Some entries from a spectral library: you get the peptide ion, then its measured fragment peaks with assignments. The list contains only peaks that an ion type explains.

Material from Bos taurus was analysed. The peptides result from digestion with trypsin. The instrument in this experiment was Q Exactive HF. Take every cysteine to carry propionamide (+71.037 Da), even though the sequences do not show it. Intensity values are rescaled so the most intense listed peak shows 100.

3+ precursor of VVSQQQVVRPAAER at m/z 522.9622
171.149[39] = a(2),175.119[14] = y(1),187.108[16] = internal VS,199.144[12] = b(2),216.098[4] = internal SQ,
240.135[9] = internal PAA,449.265[2] = y(8)++,513.294[6] = y(9)++,543.290[4] = y(5),577.325[9] = y(10)++,
641.358[8] = y(11)++,676.358[5] = y(12)-NH3++,684.870[100] = y(12)++,734.406[16] = y(13)++
Chance of being right: 99%

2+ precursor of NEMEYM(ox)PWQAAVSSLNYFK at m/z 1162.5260
216.099[7] = a(2),244.093[27] = b(2),261.091[12] = internal EM,294.183[10] = y(2),311.104[6] = internal YM(ox),
375.135[20] = b(3),412.197[8] = internal PWQ,424.154[12] = internal MEY,457.247[6] = y(3),483.238[6] = internal PWQA,
504.179[15] = b(4),554.265[7] = y(4)-NH3,571.291[10] = y(4),639.244[6] = a(5),667.237[8] = b(5),
684.359[6] = y(5),771.410[12] = y(6),797.251[6] = b(6)-NH3,814.264[10] = b(6),858.441[28] = y(7),
957.502[16] = y(8),1028.539[17] = y(9),1099.576[22] = y(10),1130.524[9] = precursor-CH4SO++,1210.620[12] = y(11)-NH3,
1227.623[11] = y(11),1413.721[9] = y(12),1510.771[100] = y(13),1593.814[8] = y(14)-CH4SO,1657.772[6] = y(14),
1658.776[7] = y(14) M+1,1756.866[8] = y(15)-CH4SO,1820.893[8] = y(15)
Chance of being right: 99%